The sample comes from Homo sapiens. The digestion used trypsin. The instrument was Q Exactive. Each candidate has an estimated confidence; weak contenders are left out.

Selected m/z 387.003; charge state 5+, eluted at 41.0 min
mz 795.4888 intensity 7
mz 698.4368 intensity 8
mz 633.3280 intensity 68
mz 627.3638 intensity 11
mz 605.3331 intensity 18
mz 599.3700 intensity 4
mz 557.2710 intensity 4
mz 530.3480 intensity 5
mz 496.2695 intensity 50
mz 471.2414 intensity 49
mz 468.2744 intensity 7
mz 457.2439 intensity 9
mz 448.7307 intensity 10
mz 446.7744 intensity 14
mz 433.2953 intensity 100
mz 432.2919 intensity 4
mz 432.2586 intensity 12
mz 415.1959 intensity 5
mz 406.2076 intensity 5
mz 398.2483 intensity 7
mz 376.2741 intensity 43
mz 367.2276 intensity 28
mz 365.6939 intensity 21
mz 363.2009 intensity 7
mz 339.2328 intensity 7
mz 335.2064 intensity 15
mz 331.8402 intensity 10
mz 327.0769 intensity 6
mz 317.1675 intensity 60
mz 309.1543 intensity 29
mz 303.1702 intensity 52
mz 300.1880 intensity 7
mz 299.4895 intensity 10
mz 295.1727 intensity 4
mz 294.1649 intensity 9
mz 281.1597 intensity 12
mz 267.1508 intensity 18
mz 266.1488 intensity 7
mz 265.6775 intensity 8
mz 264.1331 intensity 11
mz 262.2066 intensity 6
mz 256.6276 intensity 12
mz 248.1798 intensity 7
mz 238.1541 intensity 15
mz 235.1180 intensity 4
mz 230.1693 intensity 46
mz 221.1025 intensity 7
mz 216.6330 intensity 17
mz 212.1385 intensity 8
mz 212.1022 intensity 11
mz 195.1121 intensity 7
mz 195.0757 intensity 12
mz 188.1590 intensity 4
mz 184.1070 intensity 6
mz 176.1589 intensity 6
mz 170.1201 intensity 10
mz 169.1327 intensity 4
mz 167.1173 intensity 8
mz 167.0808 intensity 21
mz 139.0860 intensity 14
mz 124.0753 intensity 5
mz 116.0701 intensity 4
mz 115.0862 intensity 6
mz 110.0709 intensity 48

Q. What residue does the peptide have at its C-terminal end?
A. Residue: lysine (K).

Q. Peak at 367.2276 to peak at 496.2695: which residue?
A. Measured gap 129.0419 versus residue mass 129.0426: a match to glutamate (E).

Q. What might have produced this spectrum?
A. [TMT6plex]-HEHPPNPPVS[Phospho]PGK[TMT6plex] - 99%

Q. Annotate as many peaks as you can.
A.
mz,ion
110.0709,Imm-H
167.1173,internal-PP-CO
184.1070,internal-PN-CO
195.1121,internal-PP
212.1022,internal-PN
230.1693,whole tag
235.1180,internal-HP
265.6775,y3++
300.1880,y4-H3PO4++
309.1543,internal-PPN
317.1675,b3++
339.2328,a1
365.6939,b4++
367.2276,b1
376.2741,y1
398.2483,y6-H3PO4++
406.2076,internal-PPNP
433.2953,y2
446.7744,y7-H3PO4++
468.2744,a2
471.2414,b6++
496.2695,b2
530.3480,y3
599.3700,y4-H3PO4
605.3331,a3
633.3280,b3
698.4368,y5-H3PO4
795.4888,y6-H3PO4

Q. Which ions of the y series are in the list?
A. y1, y2 and y3.